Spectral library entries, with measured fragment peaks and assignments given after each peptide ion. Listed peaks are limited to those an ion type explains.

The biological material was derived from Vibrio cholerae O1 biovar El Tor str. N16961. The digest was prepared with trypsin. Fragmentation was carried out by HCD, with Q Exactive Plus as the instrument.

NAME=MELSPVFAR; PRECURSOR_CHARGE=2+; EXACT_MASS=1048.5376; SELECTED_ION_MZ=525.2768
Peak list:
104.053|0.27 [imm(M)] 120.081|0.15 [imm(F)] 175.118|0.19 [y1] 201.123|1.00 [LS internal] 233.095|0.46 [a2] 261.089|0.56 [b2]
295.176|0.13 [y5^2] 374.172|0.08 [b3] 393.224|0.09 [y3] 589.344|0.66 [y5] 676.377|0.54 [y6] 789.459|0.85 [y7]
918.499|0.24 [y8]
$$$$
ID confidence: high

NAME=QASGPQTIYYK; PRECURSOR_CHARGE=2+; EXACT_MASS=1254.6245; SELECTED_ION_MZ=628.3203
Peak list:
101.071|0.22 [a1] 129.102|0.80 [y1-18] 130.086|0.42 [y1-17] 136.075|0.89 [imm(Y)] 147.112|0.78 [y1] 155.081|0.56 [GP internal]
172.107|0.52 [a2] 182.092|0.35 [b2-18] 183.076|0.22 [b2-17] 200.102|0.32 [b2] 226.118|0.28 [PQ internal] 310.175|0.78 [y2]
456.743|0.41 [y7^2] 473.238|1.00 [y3] 586.322|0.35 [y4] 619.311|0.76 [p-18^2] 652.302|0.22 [b7-18] 687.368|0.68 [y5]
765.385|0.34 [b8-18] 815.424|0.28 [y6] 912.478|0.54 [y7] 928.450|0.39 [b9-18] 969.501|0.34 [y8] 1056.531|0.88 [y9]
$$$$
ID confidence: high

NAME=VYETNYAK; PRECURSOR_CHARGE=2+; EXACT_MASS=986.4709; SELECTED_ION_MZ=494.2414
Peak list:
129.102|0.23 [y1-18] 130.086|0.06 [y1-17] 136.075|1.00 [imm(Y)] 147.112|0.12 [y1] 200.139|0.04 [y2-18] 216.097|0.07 [TN internal]
218.149|0.08 [y2] 235.143|0.69 [a2] 263.137|0.11 [b2] 265.118|0.05 [YE-28 internal] 293.112|0.04 [YE internal] 327.128|0.07 [ETN-18 internal]
345.138|0.08 [ETN internal] 381.211|0.12 [y3] 508.201|0.05 [YETN internal] 596.301|0.30 [y5] 707.333|0.16 [y6-18] 725.343|0.66 [y6]
870.396|0.04 [y7-18] 871.396|0.04 [y7-18 isotope] 888.399|0.36 [y7]
$$$$
ID confidence: high

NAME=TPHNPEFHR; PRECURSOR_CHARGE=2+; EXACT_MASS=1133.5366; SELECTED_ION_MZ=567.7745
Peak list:
102.055|0.08 [imm(E)] 110.071|1.00 [imm(H)] 120.080|0.10 [imm(F)] 175.118|0.23 [y1] 235.118|0.05 [PH internal] 252.108|0.44 [HN internal]
318.154|0.08 [b3-18] 459.243|0.07 [y3] 468.724|0.13 [y7^2] 668.318|0.03 [y5-17] 685.338|0.71 [y5] 782.355|0.06 [y6-17]
799.381|0.34 [y6] 936.436|0.10 [y7]
$$$$
ID confidence: high